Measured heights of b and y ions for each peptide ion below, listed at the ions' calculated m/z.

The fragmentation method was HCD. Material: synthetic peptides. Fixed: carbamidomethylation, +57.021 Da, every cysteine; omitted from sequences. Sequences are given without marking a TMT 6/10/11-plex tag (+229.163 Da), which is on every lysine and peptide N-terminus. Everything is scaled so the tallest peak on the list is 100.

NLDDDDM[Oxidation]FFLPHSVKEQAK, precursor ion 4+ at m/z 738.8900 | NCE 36
344.213 (3%) b1; 376.276 (5%) y1; 447.313 (4%) y2;
457.297 (4%) b2; 462.282 (8%) y8^3; 494.633 (17%) y9^3;
531.340 (6%) y5^2; 532.328 (3%) y10^3; 572.324 (7%) b3;
575.371 (4%) y3; 580.874 (7%) y6^2; 624.390 (30%) y7^2;
687.351 (7%) b4; 692.919 (18%) y8^2; 704.414 (4%) y4;
741.446 (100%) y9^2; 797.988 (13%) y10^2; 802.378 (7%) b5;
871.522 (7%) y11^2; 917.405 (27%) b6; 945.056 (3%) y12^2;
1061.672 (2%) y5; 1064.440 (23%) b7; 1160.740 (1%) y6;
1211.509 (11%) b8; 1247.772 (3%) y7; 1358.577 (5%) b9;
1471.661 (2%) b10

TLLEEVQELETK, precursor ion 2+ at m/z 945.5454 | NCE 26
331.218 (50%) b1; 376.276 (62%) y1; 444.302 (65%) b2;
477.323 (100%) y2; 557.386 (76%) b3; 606.366 (54%) y3;
686.429 (67%) b4; 719.450 (65%) y4; 815.471 (70%) b5;
848.493 (44%) y5; 914.540 (82%) b6; 976.551 (64%) y6;
1042.598 (34%) b7; 1075.620 (39%) y7; 1171.641 (41%) b8;
1204.662 (38%) y8; 1284.725 (24%) b9; 1333.705 (41%) y9;
1413.767 (36%) b10; 1446.789 (27%) y10; 1559.873 (18%) y11

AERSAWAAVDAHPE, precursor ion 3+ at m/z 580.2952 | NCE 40
148.060 (3%) y1; 245.113 (79%) y2; 293.679 (2%) b3^2;
301.207 (1%) b1; 372.714 (1%) b5^2; 382.172 (1%) y3;
430.250 (2%) b2; 453.209 (1%) y4; 465.753 (3%) b6^2;
501.272 (9%) b7^2; 536.790 (16%) b8^2; 586.325 (7%) b9^2;
643.838 (100%) b10^2; 679.357 (15%) b11^2; 1001.537 (2%) b7;
1072.574 (2%) b8; 1286.669 (14%) b10; 1357.706 (3%) b11